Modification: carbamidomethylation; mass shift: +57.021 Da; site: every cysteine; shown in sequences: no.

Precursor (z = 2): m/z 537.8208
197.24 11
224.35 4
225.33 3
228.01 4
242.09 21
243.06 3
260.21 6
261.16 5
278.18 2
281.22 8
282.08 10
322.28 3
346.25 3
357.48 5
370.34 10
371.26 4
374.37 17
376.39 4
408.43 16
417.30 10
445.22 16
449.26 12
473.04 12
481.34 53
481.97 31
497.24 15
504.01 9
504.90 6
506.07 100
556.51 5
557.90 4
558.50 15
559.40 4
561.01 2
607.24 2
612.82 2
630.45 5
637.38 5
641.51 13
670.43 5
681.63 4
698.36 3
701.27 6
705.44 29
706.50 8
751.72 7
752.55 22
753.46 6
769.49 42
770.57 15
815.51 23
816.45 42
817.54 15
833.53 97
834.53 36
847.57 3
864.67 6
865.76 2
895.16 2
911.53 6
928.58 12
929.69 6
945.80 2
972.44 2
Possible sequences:
1. IKQM[Oxidation]LANIK (prob. 99%)
Modified residues: oxidation on M4 | Explained intensity: 51% | Backbone bonds with an ion: 8 of 8 | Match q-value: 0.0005 | From protein: Large ribosomal subunit protein bL35 (rpmI, P55874) | Taxon: Bacillus subtilis | Precursor neutral mass: 1073.627 Da | Order taken from the database: none
Fragment annotation:
ion	m/z
b2-H2O	224.35
b2	242.09
y2	260.21
b3	370.34
y3	374.37
y7^2	417.30
y4	445.22
y8^2	481.34
y5	558.50
y5+i	559.40
b5	630.45
b6	701.27
y6	705.44
y6+i	706.50
b7	815.51
y7-NH3	816.45
y7-NH3+i	817.54
y7	833.53
y7+i	834.53
b8-NH3	911.53
b8	928.58
b8+i	929.69

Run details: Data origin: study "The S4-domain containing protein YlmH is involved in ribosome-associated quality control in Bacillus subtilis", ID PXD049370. The sample was taken from Bacillus subtilis subsp. subtilis str. 168. Sample details: strain: 168; material: cells; medium: LB; extract: anti-FLAG affinity pull-down, in-gel tryptic digest. The proteins underwent trypsin digestion. Instrument used: Q Exactive Plus. Fragments were measured at unit resolution, so match them within 0.5 m/z.